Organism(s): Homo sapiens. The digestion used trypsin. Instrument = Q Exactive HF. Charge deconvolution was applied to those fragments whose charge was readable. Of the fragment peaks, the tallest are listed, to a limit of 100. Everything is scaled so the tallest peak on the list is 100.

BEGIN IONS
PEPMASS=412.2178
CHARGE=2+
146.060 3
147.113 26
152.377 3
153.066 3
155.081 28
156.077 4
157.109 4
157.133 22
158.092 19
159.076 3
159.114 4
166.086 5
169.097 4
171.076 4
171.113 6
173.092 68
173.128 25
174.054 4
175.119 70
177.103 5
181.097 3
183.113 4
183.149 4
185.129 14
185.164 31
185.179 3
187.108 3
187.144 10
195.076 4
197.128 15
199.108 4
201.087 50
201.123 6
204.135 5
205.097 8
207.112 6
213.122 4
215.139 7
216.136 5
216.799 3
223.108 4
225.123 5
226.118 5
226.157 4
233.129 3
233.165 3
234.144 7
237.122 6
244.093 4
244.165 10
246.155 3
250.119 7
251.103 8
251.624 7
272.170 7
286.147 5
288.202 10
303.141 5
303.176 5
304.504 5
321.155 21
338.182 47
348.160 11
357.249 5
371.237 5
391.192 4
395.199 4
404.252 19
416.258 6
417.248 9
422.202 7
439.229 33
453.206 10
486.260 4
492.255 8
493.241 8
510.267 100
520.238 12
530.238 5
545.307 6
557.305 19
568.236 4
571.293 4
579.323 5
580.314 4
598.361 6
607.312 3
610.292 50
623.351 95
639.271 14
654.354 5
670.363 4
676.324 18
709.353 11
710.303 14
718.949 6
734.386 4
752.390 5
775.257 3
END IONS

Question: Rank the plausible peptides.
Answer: {"AEIATYR": "very strong"}

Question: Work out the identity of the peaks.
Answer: 510.267 y4, 623.351 y5, 175.119 y1, 173.092 a2, 201.087 b2, 338.182 y2, 439.229 y3, 157.133 int(IA-CO), 321.155 y2-NH3, 158.092 y1-NH3, 185.129 int(IA), 492.255 y4-H2O, 493.241 y4-NH3, 422.202 y3-NH3, 752.390 y6, 303.176 y5-H2O 2+, 734.386 y6-H2O, 486.260 b5, 157.109 y1-H2O